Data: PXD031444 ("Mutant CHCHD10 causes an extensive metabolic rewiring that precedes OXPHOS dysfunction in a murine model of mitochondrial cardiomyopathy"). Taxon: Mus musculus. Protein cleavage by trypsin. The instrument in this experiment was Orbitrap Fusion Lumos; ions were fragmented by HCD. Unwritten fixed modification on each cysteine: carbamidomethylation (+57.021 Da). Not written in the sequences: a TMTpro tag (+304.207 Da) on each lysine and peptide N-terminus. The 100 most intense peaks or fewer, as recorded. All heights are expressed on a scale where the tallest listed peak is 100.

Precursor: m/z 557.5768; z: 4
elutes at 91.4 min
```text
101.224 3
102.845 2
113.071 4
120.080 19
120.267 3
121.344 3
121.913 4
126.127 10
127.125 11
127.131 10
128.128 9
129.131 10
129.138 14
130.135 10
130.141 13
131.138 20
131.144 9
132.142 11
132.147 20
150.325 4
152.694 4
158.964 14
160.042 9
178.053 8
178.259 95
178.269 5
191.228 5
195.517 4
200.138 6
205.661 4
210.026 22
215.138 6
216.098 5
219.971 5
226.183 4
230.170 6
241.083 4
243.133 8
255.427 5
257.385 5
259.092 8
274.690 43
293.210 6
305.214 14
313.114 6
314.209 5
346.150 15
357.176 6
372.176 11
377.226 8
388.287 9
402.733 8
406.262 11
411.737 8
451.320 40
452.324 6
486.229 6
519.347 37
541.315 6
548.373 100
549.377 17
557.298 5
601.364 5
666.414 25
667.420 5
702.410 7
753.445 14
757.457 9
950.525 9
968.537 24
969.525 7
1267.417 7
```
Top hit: TLFSSQIEELNLPK [99%]
Mods: only the fixed ones
Elemental formula: C89[13C]14H169N19[15N]4O30
Calculated monoisotopic mass: 2226.2757 Da
Share of listed intensity explained: 62%
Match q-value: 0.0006
Protein: Serine (or cysteine) peptidase inhibitor, clade A, member 3K (Serpina3k, A0A0R4J0I1)
Protein positions: 301-314
Species: Mus musculus
Neutral mass: 2226.278 Da
Peak assignments: 120.080 [imm F], 126.127 [tag reporter], 127.125 [tag reporter], 127.131 [tag reporter], 128.128 [tag reporter], 129.131 [tag reporter], 129.138 [tag reporter], 130.135 [tag reporter], 130.141 [tag reporter], 131.138 [tag reporter], 131.144 [tag reporter], 132.142 [tag reporter], 132.147 [tag reporter], 215.138 [internal IE-28], 216.098 [internal SQ], 241.083 [internal EE-18], 243.133 [internal IE], 259.092 [internal EE], 274.690 [y2^2], 305.214 [tag ion], 357.176 [internal ELN], 372.176 [internal IEE], 406.262 [b1], 451.320 [y1], 452.324 [y1 13C], 519.347 [b2], 548.373 [y2], 549.377 [y2 13C], 666.414 [b3], 667.420 [b3 13C], 753.445 [b4], 950.525 [b6-18], 968.537 [b6]